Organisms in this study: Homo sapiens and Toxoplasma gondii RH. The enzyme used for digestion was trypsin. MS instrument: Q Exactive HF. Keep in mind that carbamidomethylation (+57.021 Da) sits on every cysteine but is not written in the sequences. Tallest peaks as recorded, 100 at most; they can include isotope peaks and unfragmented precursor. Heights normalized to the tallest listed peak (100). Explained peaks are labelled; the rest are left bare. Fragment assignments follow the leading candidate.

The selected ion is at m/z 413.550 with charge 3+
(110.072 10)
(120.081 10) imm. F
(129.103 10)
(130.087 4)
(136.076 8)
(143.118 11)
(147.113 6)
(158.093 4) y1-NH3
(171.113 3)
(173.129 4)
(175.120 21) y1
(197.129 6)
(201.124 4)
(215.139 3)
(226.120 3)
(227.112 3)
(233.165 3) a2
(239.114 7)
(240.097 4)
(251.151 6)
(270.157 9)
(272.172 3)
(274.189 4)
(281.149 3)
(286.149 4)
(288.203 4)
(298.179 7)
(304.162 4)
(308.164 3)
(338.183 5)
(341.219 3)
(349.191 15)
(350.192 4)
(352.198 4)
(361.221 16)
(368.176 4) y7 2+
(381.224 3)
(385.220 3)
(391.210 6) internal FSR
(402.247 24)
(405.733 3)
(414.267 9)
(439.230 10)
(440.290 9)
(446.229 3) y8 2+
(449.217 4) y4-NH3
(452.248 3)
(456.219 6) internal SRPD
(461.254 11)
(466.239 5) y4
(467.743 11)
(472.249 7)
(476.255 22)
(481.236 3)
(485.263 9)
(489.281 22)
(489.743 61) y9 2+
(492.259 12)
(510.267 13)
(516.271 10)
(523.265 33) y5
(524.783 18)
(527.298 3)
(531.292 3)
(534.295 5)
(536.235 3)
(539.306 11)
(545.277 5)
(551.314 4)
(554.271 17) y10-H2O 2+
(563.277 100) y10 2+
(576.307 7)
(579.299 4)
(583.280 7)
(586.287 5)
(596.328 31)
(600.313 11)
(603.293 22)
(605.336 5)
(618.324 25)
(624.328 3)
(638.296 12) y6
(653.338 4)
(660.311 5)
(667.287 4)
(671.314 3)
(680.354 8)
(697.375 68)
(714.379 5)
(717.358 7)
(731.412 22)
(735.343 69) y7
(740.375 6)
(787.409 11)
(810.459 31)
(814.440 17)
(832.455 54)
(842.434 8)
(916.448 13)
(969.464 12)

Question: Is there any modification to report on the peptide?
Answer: No modifications to list.

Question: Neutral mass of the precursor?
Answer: 1237.628 Da = 3 × (m/z − 1.00728).

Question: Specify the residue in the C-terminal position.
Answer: R (arginine).

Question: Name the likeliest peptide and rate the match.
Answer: IFSRPDGFSGR
Certainty: confident
Probably co-isolated: GLQQITGHGGLR, charge 3, m/z 412.90; its peaks: b2 171.113, y2 288.203, y4 402.247, y5 539.306, y6 596.328, y7 697.375, y8 810.459